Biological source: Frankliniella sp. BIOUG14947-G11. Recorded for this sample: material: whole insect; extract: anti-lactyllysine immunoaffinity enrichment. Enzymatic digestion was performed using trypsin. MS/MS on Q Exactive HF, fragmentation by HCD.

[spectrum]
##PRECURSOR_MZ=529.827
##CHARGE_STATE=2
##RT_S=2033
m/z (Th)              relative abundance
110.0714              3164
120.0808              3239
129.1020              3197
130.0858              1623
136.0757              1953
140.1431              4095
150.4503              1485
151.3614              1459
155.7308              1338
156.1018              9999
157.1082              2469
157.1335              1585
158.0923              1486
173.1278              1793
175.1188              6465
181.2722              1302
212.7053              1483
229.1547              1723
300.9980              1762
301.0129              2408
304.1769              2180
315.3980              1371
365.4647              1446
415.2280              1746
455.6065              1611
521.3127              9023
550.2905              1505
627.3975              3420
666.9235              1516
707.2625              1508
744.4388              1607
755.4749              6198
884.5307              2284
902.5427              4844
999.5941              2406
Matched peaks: 175.12 y1 +R; 755.47 y6; 902.54 y7 +F; 304.18 b2 +RF; 627.40 b5 +PII; 884.53 b7 +GK(lac); 157.11 y1-H2O; 158.09 y1-NH3; 415.23 y3-NH3; 521.31 p-NH3++; 120.08 Imm-F
Rank 1: RFPIIGK(lac)R
Est. probability: 90%
Next best: nothing close
Chemical formula: C49H83N15O11
Bonds covered: 4 of 7
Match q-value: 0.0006